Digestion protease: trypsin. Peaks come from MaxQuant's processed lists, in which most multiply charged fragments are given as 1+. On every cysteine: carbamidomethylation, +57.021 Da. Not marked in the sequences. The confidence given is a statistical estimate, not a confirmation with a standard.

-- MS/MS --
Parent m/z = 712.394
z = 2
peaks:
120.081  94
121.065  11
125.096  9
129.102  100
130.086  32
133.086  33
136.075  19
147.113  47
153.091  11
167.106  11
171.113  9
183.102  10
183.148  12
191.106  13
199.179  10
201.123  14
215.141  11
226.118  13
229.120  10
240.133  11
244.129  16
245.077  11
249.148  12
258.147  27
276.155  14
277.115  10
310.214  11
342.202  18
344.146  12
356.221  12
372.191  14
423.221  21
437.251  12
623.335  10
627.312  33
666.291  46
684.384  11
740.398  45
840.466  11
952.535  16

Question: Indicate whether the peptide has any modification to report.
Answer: Negative.

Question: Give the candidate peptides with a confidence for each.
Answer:
  KDEVLVIGFFEK, 0.99

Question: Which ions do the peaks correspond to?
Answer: 120.08 Imm-F, 129.10 y1-H2O, 130.09 y1-NH3, 147.11 y1, 171.11 internal IG, 201.12 internal EV-CO, 226.12 b2-H2O, 229.12 internal EV, 244.13 b2, 245.08 internal DE, 258.15 y2-H2O, 276.16 y2, 342.20 internal EVL, 344.15 internal DEV, 423.22 y3, 627.31 y5, 684.38 b6, 740.40 y6, 952.54 y8